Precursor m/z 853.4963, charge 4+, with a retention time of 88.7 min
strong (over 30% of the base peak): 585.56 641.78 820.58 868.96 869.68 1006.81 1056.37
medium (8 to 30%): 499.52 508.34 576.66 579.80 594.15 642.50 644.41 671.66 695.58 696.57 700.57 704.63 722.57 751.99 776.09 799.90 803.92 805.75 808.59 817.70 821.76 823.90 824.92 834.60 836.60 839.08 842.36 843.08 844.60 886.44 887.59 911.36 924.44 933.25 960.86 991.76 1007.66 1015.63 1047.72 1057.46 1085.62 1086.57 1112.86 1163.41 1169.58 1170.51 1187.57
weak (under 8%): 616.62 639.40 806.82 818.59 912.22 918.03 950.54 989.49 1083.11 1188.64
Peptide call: [TMT6plex]-VSLDNQEATIVFQPHLITAEEIK[TMT6plex]K[TMT6plex] (0.99)
Formula: C146[13C]12H259N34[15N]3O45
Mass error: +3.9 ppm
Bonds covered: 10 of 23
Source protein: Copper-transporting ATPase 1 (Atp7a, Q64430)
Residues: 204-227
Protein's organism: Mus musculus
Matched peaks:
y_13++	1006.81
y_14++	1056.37
y_11++	868.96
y_10++	820.58
y_12++	933.25
y_16++	1163.41
y_15++	1112.86
y_8++	695.58
b_9-H2O	1169.58
b_7	1015.63
b_8	1086.57
b_4	644.41
b_6 or b_14++	886.44
b_9	1187.57
b_9-H2O 13C	1170.51
b_9 13C	1188.64

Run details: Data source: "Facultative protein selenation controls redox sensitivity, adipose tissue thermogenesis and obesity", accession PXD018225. Source organism: Mus musculus. Proteolysis: trypsin. Recorded with CID fragmentation (instrument: LTQ Orbitrap Velos). Fragment m/z values are accurate only to about 0.5.